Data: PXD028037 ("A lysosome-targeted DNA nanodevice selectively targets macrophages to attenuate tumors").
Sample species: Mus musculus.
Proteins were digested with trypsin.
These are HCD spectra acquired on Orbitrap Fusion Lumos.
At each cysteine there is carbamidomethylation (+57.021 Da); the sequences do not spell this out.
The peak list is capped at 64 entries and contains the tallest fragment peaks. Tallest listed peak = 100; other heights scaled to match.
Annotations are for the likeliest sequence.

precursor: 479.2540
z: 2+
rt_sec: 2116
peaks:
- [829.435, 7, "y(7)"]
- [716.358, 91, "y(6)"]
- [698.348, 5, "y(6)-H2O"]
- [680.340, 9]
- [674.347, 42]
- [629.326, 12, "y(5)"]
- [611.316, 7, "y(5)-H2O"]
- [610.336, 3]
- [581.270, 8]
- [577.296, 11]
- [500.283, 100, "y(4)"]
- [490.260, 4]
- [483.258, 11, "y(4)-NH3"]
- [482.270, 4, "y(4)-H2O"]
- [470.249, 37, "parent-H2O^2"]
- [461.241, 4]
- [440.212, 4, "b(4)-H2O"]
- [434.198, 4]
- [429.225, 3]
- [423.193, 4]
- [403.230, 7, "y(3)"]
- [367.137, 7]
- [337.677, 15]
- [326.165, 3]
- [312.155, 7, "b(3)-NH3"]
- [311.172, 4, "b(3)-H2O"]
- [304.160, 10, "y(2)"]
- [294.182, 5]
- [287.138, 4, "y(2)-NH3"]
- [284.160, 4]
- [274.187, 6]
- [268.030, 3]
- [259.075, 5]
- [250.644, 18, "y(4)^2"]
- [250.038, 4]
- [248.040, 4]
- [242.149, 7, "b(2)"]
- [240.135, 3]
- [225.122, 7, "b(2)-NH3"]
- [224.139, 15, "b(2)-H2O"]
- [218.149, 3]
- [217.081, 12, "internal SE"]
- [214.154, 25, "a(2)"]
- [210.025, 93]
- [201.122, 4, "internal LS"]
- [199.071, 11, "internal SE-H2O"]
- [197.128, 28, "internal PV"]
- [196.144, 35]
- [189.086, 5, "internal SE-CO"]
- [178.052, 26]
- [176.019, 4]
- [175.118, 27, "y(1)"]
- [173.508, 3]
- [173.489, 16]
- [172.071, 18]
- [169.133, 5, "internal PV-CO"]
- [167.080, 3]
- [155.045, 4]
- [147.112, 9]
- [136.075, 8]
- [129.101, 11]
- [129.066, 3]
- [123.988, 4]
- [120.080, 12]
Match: QLSEPVER
Chance of being right: 0.99
PTMs: none
Theoretical neutral mass: 956.4927 Da
Precursor error: +0.8 ppm
Share of listed intensity explained: 54%
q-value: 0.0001
Taxon: Mus musculus
Neutral mass: 956.493 Da
Residues the ladder does not order: none